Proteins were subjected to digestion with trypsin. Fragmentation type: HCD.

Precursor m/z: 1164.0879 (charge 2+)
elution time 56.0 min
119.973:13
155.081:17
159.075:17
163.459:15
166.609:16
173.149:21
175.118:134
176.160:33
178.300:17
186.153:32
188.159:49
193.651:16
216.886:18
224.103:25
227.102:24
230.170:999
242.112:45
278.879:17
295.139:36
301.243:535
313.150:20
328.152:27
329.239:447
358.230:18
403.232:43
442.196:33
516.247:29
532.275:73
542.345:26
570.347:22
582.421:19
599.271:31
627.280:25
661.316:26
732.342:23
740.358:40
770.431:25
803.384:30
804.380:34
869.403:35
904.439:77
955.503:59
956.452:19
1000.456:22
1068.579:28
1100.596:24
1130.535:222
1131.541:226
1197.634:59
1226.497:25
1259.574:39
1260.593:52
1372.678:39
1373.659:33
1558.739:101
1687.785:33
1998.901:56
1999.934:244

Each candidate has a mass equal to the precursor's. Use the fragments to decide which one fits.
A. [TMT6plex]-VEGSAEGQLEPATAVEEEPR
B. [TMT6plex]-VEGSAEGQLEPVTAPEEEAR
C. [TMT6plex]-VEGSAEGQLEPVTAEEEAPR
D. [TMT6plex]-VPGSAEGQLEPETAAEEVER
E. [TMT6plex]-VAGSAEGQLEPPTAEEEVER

Final answer: D, [TMT6plex]-VPGSAEGQLEPETAAEEVER. Matches (b and y ions) = 4 for A, 4 for B, 4 for C, 17 for D and 6 for E.

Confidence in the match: 99%
Annotated peaks:
PG internal	155.081
SA internal	159.075
y1	175.118
PGS-H2O internal	224.103
EP internal	227.102
tag ion	230.170
PGS internal	242.112
a1	301.243
PGSA internal	313.150
PET internal	328.152
b1	329.239
y3	403.232
PGSAE internal	442.196
y4	532.275
b4	570.347
PETAAE internal	599.271
y5	661.316
y6	732.342
b6	770.431
y7	803.384
y8	904.439
b8	955.503
b9	1068.579
y10	1130.535
y10 isotope	1131.541
b10	1197.634
y11	1259.574
y12	1372.678
y19	1998.901